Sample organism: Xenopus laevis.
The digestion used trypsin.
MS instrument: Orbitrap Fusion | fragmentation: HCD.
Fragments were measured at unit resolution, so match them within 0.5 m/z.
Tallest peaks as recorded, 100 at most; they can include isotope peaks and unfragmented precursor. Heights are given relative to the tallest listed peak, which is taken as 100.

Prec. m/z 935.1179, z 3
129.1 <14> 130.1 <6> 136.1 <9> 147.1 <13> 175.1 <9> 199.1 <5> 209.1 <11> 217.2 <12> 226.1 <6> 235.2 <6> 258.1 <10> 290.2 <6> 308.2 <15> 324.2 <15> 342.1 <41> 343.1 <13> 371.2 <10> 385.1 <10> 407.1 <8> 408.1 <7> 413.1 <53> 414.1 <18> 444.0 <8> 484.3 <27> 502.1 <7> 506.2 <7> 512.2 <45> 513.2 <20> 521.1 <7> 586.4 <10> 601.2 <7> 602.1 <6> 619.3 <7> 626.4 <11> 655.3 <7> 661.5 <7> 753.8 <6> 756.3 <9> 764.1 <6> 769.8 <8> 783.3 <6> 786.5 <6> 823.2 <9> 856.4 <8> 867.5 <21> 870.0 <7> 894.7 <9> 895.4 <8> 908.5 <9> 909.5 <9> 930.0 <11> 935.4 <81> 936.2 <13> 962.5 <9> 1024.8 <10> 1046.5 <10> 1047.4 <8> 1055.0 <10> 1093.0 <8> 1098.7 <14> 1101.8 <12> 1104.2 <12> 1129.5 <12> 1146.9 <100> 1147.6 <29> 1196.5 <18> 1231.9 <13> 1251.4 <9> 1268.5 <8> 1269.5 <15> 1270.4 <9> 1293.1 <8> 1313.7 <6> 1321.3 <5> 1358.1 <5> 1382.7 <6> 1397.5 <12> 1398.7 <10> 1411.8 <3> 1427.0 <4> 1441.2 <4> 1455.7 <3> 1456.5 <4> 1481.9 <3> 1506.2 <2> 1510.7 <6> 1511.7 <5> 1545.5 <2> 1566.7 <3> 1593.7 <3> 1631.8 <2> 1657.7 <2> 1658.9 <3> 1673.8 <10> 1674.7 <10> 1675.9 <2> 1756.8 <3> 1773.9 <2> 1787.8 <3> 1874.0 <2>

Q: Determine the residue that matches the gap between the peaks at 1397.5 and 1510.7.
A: The gap equals 113.2 and corresponds to leucine or isoleucine (L/I), which has a residue mass of 113.1.

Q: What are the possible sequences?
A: GFHAVPFSSTVYIEQSDFREVMEK (0.98)

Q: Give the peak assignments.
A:
y1-H2O+	129.1
imm(Y)	136.1
y1+	147.1
y2-H2O+	258.1
b3+	342.1
y3+	407.1
b4+	413.1
b4+ isotope	414.1
y4+	506.2
b5+	512.2
b5+ isotope	513.2
b7+	756.3
y17++	1024.8
y19++	1146.9
y20++	1196.5
y21++	1231.9
y10+	1268.5
y11+	1397.5
y11+ isotope	1398.7
y12+	1510.7
y12+ isotope	1511.7
y13+	1673.8
y13+ isotope	1674.7
y15+	1874.0

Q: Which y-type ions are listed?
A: y1, y3, y4, y10, y11, y12, y13, y15, y17, y19, y20 and y21.

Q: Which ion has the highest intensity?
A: That peak, m/z 1146.9, is y19++: the last 19 residues (PFSSTVYIEQSDFREVMEK), charge 2+.

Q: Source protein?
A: Glutamine--tRNA ligase (qars1.L, A0A1L8GQ05), residues 599 to 622; the same sequence is also encoded elsewhere (other genes: 1).